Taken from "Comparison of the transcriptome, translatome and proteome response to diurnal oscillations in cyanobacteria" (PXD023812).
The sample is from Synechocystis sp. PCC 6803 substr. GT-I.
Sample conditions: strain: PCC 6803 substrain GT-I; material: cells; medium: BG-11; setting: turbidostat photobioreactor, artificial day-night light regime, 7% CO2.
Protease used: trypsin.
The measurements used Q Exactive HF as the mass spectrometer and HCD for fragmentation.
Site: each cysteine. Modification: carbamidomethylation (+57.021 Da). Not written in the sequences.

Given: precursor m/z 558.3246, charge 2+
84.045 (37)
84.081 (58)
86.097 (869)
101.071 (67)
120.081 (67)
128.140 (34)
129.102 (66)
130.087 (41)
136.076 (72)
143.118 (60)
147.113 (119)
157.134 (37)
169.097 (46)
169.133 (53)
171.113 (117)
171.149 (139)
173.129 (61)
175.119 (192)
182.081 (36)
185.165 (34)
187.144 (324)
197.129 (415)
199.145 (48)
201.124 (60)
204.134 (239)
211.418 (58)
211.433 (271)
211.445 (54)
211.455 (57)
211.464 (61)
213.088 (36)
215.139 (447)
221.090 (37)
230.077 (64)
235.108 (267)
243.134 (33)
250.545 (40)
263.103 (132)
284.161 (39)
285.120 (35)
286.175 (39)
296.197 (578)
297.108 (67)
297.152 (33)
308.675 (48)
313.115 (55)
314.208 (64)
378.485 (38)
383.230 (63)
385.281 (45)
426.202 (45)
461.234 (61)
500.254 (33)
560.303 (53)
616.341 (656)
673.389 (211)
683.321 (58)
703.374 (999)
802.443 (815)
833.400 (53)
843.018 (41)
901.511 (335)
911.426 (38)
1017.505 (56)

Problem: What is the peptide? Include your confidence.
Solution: {"LTVVSPSGSLR": "99%"}

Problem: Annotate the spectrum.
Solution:
- y7, 703.374
- L/I immonium, 86.097
- y8, 802.443
- y6, 616.341
- b3-H2O, 296.197
- b2, 215.139
- b2-H2O, 197.129
- y9, 901.511
- a2, 187.144
- y1, 175.119
- internal VV-CO, 171.149
- b3, 314.208
- internal VVSP, 383.230
- internal TV-CO, 173.129
- internal TV, 201.124
- y6++, 308.675
- internal VV, 199.145
- internal VSP, 284.161
- internal VVS, 286.175

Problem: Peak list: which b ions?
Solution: b2 and b3.

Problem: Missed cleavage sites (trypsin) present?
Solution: No site was missed.